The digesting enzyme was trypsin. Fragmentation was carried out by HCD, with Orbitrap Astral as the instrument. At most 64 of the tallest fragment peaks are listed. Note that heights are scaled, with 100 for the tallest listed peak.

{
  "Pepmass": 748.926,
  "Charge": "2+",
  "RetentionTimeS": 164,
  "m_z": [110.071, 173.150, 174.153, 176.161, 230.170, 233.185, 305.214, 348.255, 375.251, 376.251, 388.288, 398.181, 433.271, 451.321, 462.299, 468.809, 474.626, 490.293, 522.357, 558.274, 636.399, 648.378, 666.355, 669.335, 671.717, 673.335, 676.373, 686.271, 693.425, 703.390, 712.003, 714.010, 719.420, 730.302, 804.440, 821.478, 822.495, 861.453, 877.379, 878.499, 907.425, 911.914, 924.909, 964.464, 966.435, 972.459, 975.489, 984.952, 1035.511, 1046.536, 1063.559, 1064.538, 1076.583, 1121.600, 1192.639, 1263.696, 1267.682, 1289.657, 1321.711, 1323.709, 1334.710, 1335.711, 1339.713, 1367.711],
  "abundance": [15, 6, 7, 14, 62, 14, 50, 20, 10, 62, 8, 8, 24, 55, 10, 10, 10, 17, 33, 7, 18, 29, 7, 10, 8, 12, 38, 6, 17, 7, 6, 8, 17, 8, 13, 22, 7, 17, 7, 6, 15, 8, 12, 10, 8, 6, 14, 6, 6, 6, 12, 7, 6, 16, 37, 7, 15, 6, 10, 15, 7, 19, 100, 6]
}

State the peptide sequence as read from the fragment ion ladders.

Precursor record: m/z 748.926 | charge 2+ | neutral mass 1495.837 Da.

y ions in order from the C-terminus, measured from water plus a proton (19.018):
y1 451.321: +432.303 = K(+304.21)
y2 522.357: +71.036 = A
y3 636.399: +114.042 = N
y4 693.425: +57.026 = G
y(n) 821.478: +128.053 = a gap (could be Q, or A + G, in either order)
y(n) 1121.600: +300.122 = a gap (could be H + Y, or N + W, in either order)
Final y -> MH+: 375.24 = A with the terminal +304.21

b series from the N-terminal end, starting value H+ (1.007):
b1 376.251: +375.244 = A with the terminal +304.21
b2 433.271: +57.020 = G
b3 490.293: +57.022 = G
b4 676.373: +186.080 = W
b(n) 804.440: +128.067 = a gap (could be Q, or A + G, in either order)
b(n) 861.453: +57.013 = G
b(n) 975.489: +114.036 = N
b(n) 1046.536: +71.047 = A
From the last b ion to the whole peptide (MH+, less water): 432.30 = K(+304.21)

What the steps support is [TMTpro]-AGGW(128.067 Da)GNAK[TMTpro]; they leave the rest open.

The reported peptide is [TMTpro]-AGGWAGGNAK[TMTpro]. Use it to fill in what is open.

Gap 128.067 -> AG (128.059)
Its calculated mass is 1495.839 Da, and the precursor gives 1495.837.

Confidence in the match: 99%
Labelled peaks:
376.251: b1
451.321: y1
305.214: whole tag
676.373: b4
522.357: y2
648.378: a4
433.271: b2
821.478: y6
348.255: a1
636.399: y3
861.453: b7
693.425: y4
490.293: b3
1121.600: y9
975.489: b8
804.440: b6
462.299: a3
1046.536: b9